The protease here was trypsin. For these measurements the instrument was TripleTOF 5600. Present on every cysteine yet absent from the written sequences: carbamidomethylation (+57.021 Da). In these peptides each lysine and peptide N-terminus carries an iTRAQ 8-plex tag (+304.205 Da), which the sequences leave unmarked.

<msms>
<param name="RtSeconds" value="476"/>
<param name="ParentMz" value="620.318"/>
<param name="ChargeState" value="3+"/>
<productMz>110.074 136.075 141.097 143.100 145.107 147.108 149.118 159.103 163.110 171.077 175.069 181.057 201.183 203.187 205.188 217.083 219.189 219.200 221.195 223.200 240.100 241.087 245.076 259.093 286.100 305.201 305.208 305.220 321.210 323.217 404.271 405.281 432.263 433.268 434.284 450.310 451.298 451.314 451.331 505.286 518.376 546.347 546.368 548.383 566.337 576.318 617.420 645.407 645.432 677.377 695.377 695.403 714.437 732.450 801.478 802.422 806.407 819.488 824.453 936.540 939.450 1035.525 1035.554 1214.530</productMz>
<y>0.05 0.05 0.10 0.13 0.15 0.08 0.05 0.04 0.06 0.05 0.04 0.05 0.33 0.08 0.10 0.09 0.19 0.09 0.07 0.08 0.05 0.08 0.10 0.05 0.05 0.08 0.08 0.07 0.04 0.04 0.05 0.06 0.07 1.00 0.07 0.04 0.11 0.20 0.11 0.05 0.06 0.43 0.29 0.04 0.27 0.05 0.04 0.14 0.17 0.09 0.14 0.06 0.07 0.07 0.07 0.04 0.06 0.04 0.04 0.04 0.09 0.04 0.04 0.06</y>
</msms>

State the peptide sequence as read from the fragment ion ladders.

The precursor's neutral mass is 1857.932 Da, given m/z 620.318 and charge 3+.

y series from the C-terminal end, starting value H2O + H+ (19.018):
y1 451.314: +432.296 = K(+304.21)
y2 566.337: +115.023 = D
y3 695.377: +129.040 = E
y5 939.450: +244.073 = maybe D + E, or M(+15.99) + P; order not shown
What is left from the last y ion to MH+: 919.49 = residues not identified by this step

The b series is read from the N-terminus and starts from a proton (1.007):
b1 433.268: +432.261 = Q with the terminal +304.21
b2 546.347: +113.079 = L/I
b3 645.432: +99.085 = V
b4 732.450: +87.018 = S
b5 819.488: +87.038 = S
b7 1035.554: +216.066 = maybe D + T, or E + S; order not shown

Given the precursor mass, the b ion at 819.488 and the y ion at 939.450 break bonds that are 101.01 apart: T
Given the precursor mass, the b ion at 1035.554 and the y ion at 939.450 break bonds that are 115.06 apart: D
Given the precursor mass, the b ion at 1035.554 and the y ion at 695.377 break bonds that are 129.02 apart: E

The peptide comes out as QIVSSTDEEDK, calculated mass 1857.978 Da. Note that the steps do not separate L from I.

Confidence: confident, 99%
Ion assignments: 451.314 [y1], 566.337 [y2], 695.377 [y3], 824.453 [y4], 939.450 [y5], 1214.530 [y8], 433.268 [b1], 546.347 [b2], 645.432 [b3], 732.450 [b4], 819.488 [b5], 1035.554 [b7], 434.284 [y1-NH3], 677.377 [y3-H2O], 806.407 [y4-H2O], 714.437 [b4-H2O], 801.478 [b5-H2O], 405.281 [a1], 518.376 [a2], 617.420 [a3], 175.069 [internal-SS], 217.083 [internal-TD], 245.076 [internal-DE], 259.093 [internal-EE], 305.208 [tag ion]